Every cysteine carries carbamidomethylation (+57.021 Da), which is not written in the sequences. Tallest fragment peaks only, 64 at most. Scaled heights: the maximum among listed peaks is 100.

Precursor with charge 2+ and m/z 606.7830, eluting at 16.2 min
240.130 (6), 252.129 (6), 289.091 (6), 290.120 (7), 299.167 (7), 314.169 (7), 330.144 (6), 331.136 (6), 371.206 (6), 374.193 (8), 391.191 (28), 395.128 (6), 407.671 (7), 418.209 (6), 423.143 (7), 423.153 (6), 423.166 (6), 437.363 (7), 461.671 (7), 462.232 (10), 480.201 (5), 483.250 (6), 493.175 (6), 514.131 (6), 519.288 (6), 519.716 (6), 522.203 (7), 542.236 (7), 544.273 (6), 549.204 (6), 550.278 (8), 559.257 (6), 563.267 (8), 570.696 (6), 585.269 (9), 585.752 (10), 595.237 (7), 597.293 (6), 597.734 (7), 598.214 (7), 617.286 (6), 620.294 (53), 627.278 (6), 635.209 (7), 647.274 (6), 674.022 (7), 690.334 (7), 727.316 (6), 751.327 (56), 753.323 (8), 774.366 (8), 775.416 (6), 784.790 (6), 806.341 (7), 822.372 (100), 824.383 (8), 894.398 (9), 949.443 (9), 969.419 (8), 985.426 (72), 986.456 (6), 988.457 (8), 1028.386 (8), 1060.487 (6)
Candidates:
- NLYAMGTSAER: 85%
Formula: C50H81N15O18S
Monoisotopic mass: 1211.5605 Da
Intensity explained: 47%
Cleavages seen: 5 of 10
Precursor neutral mass: 1211.551 Da
Cleavage: one end was not made by the enzyme
Stretches of unproven order: N1-L2, T7-R11
Interpreted peaks:
ion	m/z
b3	391.191
internal-YAMG	423.166
b4	462.232
y5	563.267
y6	620.294
y7	751.327
y8	822.372
y9	985.426

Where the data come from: The digestion used trypsin. The mass spectrometer was timsTOF Pro.